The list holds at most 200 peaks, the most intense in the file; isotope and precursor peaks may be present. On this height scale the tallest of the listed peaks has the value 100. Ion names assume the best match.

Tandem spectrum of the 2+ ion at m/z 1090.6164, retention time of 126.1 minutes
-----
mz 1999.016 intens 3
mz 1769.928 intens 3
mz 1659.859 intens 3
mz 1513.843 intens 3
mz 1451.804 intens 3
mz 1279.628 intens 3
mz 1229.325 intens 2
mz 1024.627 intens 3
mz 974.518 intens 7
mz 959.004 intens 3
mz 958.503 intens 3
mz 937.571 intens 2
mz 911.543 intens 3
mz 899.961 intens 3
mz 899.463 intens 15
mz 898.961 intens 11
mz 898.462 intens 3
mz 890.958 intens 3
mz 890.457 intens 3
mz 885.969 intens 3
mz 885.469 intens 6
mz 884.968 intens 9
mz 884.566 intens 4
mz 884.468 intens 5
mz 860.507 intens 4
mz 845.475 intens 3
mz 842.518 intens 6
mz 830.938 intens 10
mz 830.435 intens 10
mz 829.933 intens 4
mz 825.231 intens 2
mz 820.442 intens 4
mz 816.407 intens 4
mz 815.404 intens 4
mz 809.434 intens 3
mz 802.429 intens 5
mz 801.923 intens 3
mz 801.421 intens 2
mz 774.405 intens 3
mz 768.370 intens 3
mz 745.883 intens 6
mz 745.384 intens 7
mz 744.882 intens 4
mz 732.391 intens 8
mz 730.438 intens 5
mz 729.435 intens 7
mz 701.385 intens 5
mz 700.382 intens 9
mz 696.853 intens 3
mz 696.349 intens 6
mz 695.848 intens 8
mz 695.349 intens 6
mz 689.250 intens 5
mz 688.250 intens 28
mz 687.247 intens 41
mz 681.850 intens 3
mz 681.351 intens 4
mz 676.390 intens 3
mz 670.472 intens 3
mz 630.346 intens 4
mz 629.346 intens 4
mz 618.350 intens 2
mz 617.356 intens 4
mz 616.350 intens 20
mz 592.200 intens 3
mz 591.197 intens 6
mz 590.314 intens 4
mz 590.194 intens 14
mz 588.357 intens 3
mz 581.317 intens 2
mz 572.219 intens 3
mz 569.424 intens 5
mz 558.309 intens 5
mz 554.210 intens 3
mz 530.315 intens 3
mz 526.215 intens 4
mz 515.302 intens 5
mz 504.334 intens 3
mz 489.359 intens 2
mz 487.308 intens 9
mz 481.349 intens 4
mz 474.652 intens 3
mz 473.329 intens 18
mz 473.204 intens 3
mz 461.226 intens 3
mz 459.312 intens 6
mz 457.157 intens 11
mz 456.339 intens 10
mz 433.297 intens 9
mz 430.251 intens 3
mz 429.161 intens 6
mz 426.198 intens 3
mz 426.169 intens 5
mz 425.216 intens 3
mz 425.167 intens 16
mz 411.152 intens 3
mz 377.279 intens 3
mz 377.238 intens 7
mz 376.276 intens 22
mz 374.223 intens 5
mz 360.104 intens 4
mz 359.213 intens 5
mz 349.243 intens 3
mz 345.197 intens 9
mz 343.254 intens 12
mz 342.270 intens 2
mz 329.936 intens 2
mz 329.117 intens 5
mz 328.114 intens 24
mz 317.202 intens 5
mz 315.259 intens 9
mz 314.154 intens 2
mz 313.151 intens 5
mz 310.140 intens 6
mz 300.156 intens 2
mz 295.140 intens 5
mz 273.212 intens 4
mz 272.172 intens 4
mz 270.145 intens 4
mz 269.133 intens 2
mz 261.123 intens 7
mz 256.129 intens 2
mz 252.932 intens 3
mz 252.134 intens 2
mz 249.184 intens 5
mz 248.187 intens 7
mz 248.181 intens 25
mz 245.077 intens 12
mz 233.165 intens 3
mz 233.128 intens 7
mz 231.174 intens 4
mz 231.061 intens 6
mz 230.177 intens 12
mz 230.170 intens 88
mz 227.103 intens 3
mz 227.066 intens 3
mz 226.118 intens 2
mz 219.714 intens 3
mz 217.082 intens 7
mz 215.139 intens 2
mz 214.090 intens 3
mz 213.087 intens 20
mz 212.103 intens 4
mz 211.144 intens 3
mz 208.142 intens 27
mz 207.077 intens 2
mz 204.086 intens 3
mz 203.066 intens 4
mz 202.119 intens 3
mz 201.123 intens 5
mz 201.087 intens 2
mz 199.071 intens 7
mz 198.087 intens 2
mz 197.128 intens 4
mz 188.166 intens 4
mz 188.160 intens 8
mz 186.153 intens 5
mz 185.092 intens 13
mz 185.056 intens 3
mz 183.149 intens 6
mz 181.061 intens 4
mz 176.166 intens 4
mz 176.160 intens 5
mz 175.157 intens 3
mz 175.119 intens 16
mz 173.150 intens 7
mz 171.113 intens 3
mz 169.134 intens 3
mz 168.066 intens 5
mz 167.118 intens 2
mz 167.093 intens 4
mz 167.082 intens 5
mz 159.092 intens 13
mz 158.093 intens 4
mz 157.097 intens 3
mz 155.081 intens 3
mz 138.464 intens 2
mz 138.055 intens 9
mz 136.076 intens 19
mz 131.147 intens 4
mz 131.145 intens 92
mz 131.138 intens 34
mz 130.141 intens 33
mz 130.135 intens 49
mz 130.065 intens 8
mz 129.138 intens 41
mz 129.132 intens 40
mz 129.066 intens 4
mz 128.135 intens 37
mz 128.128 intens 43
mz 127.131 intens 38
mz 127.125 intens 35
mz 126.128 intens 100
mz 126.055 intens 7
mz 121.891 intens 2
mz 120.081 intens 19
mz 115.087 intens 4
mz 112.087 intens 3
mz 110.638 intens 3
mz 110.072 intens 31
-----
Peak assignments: 376.276 y1, 433.297 y2, 860.507 y6, 1451.804 y11, 317.202 b1, 374.223 b2, 487.308 b3, 616.350 b4, 729.435 b5, 842.518 b6, 958.503 y7-NH3, 911.543 b7-H2O, 1024.627 b8-H2O, 459.312 a3, 588.357 a4, 136.076 immonium Y, 230.170 tag ion, 126.128 tag reporter, 127.125 tag reporter, 127.131 tag reporter, 128.128 tag reporter, 128.135 tag reporter, 129.132 tag reporter, 129.138 tag reporter, 130.135 tag reporter, 130.141 tag reporter, 131.138 tag reporter, 131.145 tag reporter, 131.147 tag reporter, 231.174 tag ion+i, 377.279 y1+i, 617.356 b4+i, 730.438 b5+i
Peptide: [+229.1629]-SGIEILSLYDAENLGK[+229.1629] (0.90)
Chemical formula: C92[13C]8H164N20[15N]2O31; Matched intensity: 44%; Backbone bonds with an ion: 9 of 15; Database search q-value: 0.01; Source protein: Long-chain-fatty-acid--CoA ligase 5 (ACSL5, Q9ULC5); Protein positions: 226-241; Organism: Homo sapiens; Residues whose order the peaks leave open: S7-D10, A11-L14

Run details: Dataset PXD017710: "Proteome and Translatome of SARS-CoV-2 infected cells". The sample was sourced from Homo sapiens. The peptides come from proteins digested with trypsin. Which instrument and fragmentation? Q Exactive HF and HCD.